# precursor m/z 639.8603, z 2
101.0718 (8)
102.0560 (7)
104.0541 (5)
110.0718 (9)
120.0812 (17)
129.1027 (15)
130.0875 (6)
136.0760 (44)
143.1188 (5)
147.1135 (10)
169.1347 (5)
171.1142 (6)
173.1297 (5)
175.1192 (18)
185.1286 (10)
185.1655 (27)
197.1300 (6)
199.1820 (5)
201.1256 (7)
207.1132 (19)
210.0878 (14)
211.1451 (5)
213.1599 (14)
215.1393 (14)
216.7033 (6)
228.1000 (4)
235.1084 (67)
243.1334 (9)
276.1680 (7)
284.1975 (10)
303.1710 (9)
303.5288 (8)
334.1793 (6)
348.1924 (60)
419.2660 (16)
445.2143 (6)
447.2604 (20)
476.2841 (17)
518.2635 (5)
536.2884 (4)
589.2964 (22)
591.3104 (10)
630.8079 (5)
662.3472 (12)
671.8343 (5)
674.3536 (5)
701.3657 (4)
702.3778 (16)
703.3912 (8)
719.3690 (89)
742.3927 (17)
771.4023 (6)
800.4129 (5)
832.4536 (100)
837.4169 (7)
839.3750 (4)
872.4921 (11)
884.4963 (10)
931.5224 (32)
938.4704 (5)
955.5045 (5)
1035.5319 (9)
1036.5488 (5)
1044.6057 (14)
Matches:
1. YALVIGADTLSR, 99%
Modifications: none; Monoisotopic mass: 1277.6980 Da; Backbone bonds with an ion: 8 of 11; Observed mass: 1277.706 Da; Residues whose order the peaks leave open: Y1-A2, T9-S11
Annotation: 136.0760 [Imm-Y], 143.1188 [internal IG-CO], 171.1142 [internal IG], 173.1297 [internal LS-CO], 175.1192 [y(1)+], 185.1286 [internal AL], 185.1655 [internal LV-CO], 197.1300 [internal TL-H2O], 201.1256 [internal LS], 207.1132 [a(2)+], 213.1599 [internal LV], 215.1393 [internal TL], 235.1084 [b(2)+], 284.1975 [internal ALV], 348.1924 [b(3)+], 419.2660 [a(4)+], 447.2604 [b(4)+], 476.2841 [y(4)+], 591.3104 [y(5)+], 662.3472 [y(6)+], 719.3690 [y(7)+], 832.4536 [y(8)+], 931.5224 [y(9)+], 1044.6057 [y(10)+]

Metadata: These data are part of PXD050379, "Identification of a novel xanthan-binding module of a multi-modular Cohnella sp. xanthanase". Source organism: Cohnella sp. Recorded for this sample: strain: 56 VKM B-36720; genome: JAZDQE000000000; material: culture supernatant (secretome); extract: in-gel tryptic digest. Peptides were produced with trypsin as the protease. Precursors were fragmented using HCD; instrument: Q Exactive HF.